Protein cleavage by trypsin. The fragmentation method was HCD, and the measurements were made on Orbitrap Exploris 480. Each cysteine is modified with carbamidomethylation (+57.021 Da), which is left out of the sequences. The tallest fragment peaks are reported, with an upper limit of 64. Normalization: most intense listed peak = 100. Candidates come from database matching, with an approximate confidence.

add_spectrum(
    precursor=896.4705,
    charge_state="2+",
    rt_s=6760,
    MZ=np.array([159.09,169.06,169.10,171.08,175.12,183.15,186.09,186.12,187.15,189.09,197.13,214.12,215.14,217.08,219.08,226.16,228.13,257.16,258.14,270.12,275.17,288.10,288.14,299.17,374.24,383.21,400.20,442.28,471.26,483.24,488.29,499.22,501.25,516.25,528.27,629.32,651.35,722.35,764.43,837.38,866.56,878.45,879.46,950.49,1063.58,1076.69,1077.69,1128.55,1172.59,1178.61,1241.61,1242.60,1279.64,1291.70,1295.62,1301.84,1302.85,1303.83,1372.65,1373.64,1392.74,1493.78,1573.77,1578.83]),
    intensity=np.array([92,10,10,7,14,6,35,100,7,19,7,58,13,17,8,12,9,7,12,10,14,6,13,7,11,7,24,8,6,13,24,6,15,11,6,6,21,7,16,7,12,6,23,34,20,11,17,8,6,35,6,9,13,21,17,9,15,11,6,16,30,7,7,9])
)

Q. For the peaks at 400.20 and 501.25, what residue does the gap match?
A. gap=101.05; residue=threonine (T); residue mass=101.05

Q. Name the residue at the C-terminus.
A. Lysine [K].

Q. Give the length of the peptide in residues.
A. Residues: 15.

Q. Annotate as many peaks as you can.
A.
275.17 y2
374.24 y3
488.29 y4
651.35 y5
764.43 y6
879.46 y7
950.49 y8
1063.58 y9
1178.61 y10
1291.70 y11
1392.74 y12
1578.83 y13
214.12 b2
400.20 b3
501.25 b4
257.16 y2-H2O
258.14 y2-NH3
471.26 y4-NH3
483.24 b4-H2O
186.12 a2
187.15 int(TL-CO)
197.13 int(TL-H2O)
215.14 int(TL)
228.13 int(VQ)
270.12 int(WT-H2O)
288.14 int(WT)
516.25 int(WTLD)
159.09 immonium W

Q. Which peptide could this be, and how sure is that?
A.
#1 NVWTLDLADLYNVQK: very high

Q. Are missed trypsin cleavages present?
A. No.